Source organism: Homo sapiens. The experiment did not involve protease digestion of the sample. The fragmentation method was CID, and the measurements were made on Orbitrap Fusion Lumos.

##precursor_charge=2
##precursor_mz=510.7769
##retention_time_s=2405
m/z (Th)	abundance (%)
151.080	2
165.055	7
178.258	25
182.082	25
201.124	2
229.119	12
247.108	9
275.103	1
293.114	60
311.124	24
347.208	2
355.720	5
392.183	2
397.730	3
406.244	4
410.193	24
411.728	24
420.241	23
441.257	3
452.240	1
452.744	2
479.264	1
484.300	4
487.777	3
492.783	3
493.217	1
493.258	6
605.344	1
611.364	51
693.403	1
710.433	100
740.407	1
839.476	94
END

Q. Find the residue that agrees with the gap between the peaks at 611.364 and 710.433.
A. Difference 99.069, in line with valine (V) (residue mass 99.068).

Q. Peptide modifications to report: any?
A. No, none to report.

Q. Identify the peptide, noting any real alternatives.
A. RIGNAVVEY
Probability: 0.99

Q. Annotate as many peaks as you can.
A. 710.433 [b7], 839.476 [b8], 293.114 [y2-H2O], 611.364 [b6], 182.082 [y1], 311.124 [y2], 411.728 [b8-NH3²⁺], 410.193 [y3], 420.241 [b8²⁺], 229.119 [VE internal], 355.720 [b7²⁺], 441.257 [b4], 392.183 [y3-H2O], 201.124 [VE-CO internal], 347.208 [b7-NH3²⁺], 693.403 [b7-NH3]

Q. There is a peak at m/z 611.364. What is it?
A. What appears at m/z 611.364 is b6, namely the first 6 residues (RIGNAV), charge 1+.

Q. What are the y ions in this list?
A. y1, y2 and y3.